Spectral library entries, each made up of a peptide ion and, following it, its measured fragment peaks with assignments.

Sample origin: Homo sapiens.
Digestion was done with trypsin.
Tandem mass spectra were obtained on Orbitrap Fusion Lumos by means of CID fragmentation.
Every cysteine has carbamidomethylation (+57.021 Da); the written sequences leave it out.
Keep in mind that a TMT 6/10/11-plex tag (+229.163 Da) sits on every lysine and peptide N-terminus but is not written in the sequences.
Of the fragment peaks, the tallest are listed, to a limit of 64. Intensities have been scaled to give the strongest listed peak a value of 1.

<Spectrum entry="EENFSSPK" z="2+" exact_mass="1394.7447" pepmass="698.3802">
<masses>230.224 331.220 359.222 376.285 460.270 463.336 473.307 474.254 488.267 505.335 542.371 560.353 574.367 583.428 585.247 602.321 619.582 620.614 629.357 647.446 662.426 663.406 665.541 666.380 668.237 674.526 675.488 676.505 677.329 680.585 683.362 686.538 689.646 721.408 749.368 794.472 806.521 808.430 818.293 836.398 837.275 887.392 891.423 893.432 895.462 905.433 906.397 908.539 923.423 924.506 1019.504 1020.407 1037.502 1038.440 1148.470 1166.552 1220.534 1221.499 1222.555 1223.532 1237.563 1238.539 1240.537 1241.574</masses>
<heights>0.221 0.118 0.263 0.243 0.113 0.033 1.000 0.026 0.410 0.046 0.045 0.268 0.071 0.030 0.030 0.395 0.067 0.045 0.034 0.521 0.028 0.041 0.041 0.163 0.066 0.043 0.042 0.030 0.040 0.244 0.168 0.055 0.681 0.216 0.377 0.312 0.036 0.054 0.084 0.372 0.028 0.029 0.060 0.040 0.125 0.232 0.028 0.477 0.587 0.034 0.055 0.065 0.342 0.140 0.036 0.218 0.106 0.062 0.030 0.073 0.552 0.585 0.373 0.430</heights>
<annotation>"" "a1" "b1" "y1" "a2" "" "" "" "b2" "" "y3-H2O" "y3" "" "" "" "b3" "" "" "y4-H2O" "" "" "" "" "" "" "" "" "" "" "" "" "" "" "" "b4" "y5" "" "a5" "" "b5" "" "" "" "" "a6" "b6-H2O" "b6-NH3" "y6" "b6" "" "y7-H2O" "" "" "" "" "" "" "" "" "" "" "" "" ""</annotation>
</Spectrum>
Certainty: high, 99%